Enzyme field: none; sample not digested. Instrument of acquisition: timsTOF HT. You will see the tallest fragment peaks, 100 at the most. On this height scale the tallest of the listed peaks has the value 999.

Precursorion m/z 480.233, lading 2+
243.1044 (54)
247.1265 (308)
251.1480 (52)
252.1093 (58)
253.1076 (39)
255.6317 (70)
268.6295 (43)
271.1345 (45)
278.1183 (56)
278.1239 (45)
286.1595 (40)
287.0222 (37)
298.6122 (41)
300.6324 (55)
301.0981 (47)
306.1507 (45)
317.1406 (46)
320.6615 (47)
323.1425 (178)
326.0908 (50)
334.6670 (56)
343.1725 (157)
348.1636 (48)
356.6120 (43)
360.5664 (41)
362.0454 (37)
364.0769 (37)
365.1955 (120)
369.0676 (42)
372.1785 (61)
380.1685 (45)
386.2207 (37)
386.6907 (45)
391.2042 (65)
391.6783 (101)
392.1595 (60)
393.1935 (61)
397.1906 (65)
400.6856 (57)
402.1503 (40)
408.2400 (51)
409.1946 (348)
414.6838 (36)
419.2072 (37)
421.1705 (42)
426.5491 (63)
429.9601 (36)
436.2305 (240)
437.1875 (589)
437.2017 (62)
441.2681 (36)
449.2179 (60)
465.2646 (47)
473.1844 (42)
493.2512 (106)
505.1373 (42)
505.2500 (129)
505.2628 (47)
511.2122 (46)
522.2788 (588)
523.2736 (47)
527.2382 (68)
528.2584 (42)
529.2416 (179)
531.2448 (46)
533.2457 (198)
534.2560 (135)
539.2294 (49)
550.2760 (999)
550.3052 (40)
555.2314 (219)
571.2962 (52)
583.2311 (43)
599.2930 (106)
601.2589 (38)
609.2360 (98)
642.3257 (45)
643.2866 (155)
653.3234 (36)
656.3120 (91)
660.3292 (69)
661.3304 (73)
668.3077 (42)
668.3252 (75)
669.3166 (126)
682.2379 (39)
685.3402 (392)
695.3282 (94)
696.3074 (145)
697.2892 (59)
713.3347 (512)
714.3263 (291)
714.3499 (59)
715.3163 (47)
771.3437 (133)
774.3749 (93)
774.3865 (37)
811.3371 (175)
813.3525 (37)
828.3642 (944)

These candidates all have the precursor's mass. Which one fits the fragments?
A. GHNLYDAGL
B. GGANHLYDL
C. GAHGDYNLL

B
Number of matched b and y ions: 3 for A, 9 for B and 3 for C.

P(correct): 0.99
Identified fragments: 247.13: y2, 323.14: internal ANH, 348.16: b7-H2O++, 380.17: internal GANH, 409.19: a5, 414.68: b8++, 436.23: internal ANHL, 437.19: b5, 505.26: y4-H2O, 522.28: a6, 523.27: y4, 528.26: internal NHLY, 529.24: internal HLYD, 533.25: b6-NH3, 550.28: b6, 642.33: y5-H2O, 660.33: y5, 685.34: a7, 695.33: b7-H2O, 696.31: b7-NH3, 713.33: b7, 774.37: y6, 811.34: b8-NH3, 828.36: b8